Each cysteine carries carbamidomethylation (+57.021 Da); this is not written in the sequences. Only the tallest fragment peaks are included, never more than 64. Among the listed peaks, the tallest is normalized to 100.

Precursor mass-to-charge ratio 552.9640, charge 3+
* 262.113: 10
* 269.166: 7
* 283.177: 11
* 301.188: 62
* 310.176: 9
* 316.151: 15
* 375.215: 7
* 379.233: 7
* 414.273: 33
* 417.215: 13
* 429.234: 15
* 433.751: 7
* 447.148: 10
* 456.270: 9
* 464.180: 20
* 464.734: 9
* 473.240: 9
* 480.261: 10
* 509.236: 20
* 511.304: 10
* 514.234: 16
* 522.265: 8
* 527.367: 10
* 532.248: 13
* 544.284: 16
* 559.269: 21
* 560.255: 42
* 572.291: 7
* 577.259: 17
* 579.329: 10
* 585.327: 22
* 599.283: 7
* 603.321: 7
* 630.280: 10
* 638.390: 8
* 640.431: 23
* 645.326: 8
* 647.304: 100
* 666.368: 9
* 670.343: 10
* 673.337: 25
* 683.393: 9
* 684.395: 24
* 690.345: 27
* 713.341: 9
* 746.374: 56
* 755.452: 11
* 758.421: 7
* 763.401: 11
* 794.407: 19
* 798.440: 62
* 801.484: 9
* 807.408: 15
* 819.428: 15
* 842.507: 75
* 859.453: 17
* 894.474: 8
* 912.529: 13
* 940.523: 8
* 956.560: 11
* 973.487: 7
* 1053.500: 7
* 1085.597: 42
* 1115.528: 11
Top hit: LKVDEVNLVSSYYK
Match probability: 99%
Other possibilities: none close
Molecular formula: C76H121N17O24 | Calculated mass: 1655.8770 Da | Precursor mass error: -4.1 ppm | Bonds covered: 7 of 13 | Precursor neutral mass: 1655.870 Da | Residues whose order the peaks leave open: L1-E5, Y13-K14
Peak labels:
* 262.113: 10 (n/a)
* 269.166: 7 (n/a)
* 283.177: 11 (n/a)
* 301.188: 62 (n/a)
* 310.176: 9 (y2)
* 316.151: 15 (n/a)
* 375.215: 7 (n/a)
* 379.233: 7 (n/a)
* 414.273: 33 (n/a)
* 417.215: 13 (n/a)
* 429.234: 15 (n/a)
* 433.751: 7 (n/a)
* 447.148: 10 (n/a)
* 456.270: 9 (b8(2+))
* 464.180: 20 (n/a)
* 464.734: 9 (n/a)
* 473.240: 9 (y3)
* 480.261: 10 (n/a)
* 509.236: 20 (n/a)
* 511.304: 10 (n/a)
* 514.234: 16 (n/a)
* 522.265: 8 (n/a)
* 527.367: 10 (n/a)
* 532.248: 13 (n/a)
* 544.284: 16 (n/a)
* 559.269: 21 (n/a)
* 560.255: 42 (n/a)
* 572.291: 7 (n/a)
* 577.259: 17 (n/a)
* 579.329: 10 (n/a)
* 585.327: 22 (b5)
* 599.283: 7 (n/a)
* 603.321: 7 (n/a)
* 630.280: 10 (y5-NH3)
* 638.390: 8 (n/a)
* 640.431: 23 (n/a)
* 645.326: 8 (n/a)
* 647.304: 100 (y5)
* 666.368: 9 (n/a)
* 670.343: 10 (n/a)
* 673.337: 25 (n/a)
* 683.393: 9 (n/a)
* 684.395: 24 (b6)
* 690.345: 27 (n/a)
* 713.341: 9 (n/a)
* 746.374: 56 (y6)
* 755.452: 11 (n/a)
* 758.421: 7 (n/a)
* 763.401: 11 (y13-H2O(2+))
* 794.407: 19 (n/a)
* 798.440: 62 (b7)
* 801.484: 9 (n/a)
* 807.408: 15 (n/a)
* 819.428: 15 (n/a)
* 842.507: 75 (n/a)
* 859.453: 17 (y7)
* 894.474: 8 (n/a)
* 912.529: 13 (n/a)
* 940.523: 8 (n/a)
* 956.560: 11 (n/a)
* 973.487: 7 (y8)
* 1053.500: 7 (n/a)
* 1085.597: 42 (n/a)
* 1115.528: 11 (n/a)
Likely also present: FNSDILIPGK (2+), giving y3 301.188, y4 414.273, b4 464.180, b5 577.259, b6 690.345

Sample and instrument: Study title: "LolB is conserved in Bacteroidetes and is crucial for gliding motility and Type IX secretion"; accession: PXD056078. The sample derives from Flavobacterium johnsoniae. Membranes pelleted by ultracentrifugation, inner membrane solubilized with N-lauroylsarcosine; FASP trypsin digestion; nanoElute2 60 min gradient, C18 25 cm column; timsTOF Pro PASEF; PEAKS label-free quantification. The peptides result from digestion with trypsin. Instrument | timsTOF Pro.